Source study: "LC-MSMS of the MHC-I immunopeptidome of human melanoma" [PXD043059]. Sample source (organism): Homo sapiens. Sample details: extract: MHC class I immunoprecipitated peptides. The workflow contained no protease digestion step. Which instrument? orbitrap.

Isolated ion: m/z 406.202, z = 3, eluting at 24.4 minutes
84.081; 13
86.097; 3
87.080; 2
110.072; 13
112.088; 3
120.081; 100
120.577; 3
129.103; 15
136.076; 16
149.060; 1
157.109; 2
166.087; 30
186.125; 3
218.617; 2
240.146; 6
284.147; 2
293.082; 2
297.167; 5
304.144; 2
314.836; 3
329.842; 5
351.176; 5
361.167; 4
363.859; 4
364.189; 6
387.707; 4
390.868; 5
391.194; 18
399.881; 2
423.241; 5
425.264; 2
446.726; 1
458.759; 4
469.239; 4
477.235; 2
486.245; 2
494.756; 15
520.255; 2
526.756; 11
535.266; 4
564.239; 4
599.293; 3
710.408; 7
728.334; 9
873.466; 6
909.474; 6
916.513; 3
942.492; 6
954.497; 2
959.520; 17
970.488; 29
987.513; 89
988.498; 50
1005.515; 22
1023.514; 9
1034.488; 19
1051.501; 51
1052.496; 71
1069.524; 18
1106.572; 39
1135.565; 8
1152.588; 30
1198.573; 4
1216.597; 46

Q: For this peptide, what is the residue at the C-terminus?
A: F = phenylalanine.

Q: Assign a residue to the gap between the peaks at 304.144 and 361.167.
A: The residue matching the gap of 57.023 is glycine (G), residue mass 57.021.

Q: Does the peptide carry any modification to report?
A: Yes, report oxidation on M2.

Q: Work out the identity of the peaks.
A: 166.09 -> y1 +F | 599.29 -> y4 +RYN | 728.33 -> y5 +E | 304.14 -> b2 +RM[+15.9949] | 361.17 -> b3 +G | 387.71 -> b6 2+ +KER | 469.24 -> b7 2+ +Y | 1051.50 -> b8 +N | 240.15 -> b2-CH4SO | 297.17 -> b3-CH4SO | 425.26 -> b4-CH4SO | 710.41 -> b6-CH4SO | 873.47 -> b7-CH4SO | 987.51 -> b8-CH4SO | 1034.49 -> b8-NH3 | 1023.51 -> a8 | 1216.60 -> precursor | 84.08 -> immonium K-NH3 | 112.09 -> immonium R-NH3 | 120.08 -> immonium F | 136.08 -> immonium Y

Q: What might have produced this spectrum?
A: RM[+15.9949]GKERYNF
Reliability: 99%

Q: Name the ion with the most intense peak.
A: Peak at m/z 120.081, assigned immonium F: the immonium ion of phenylalanine.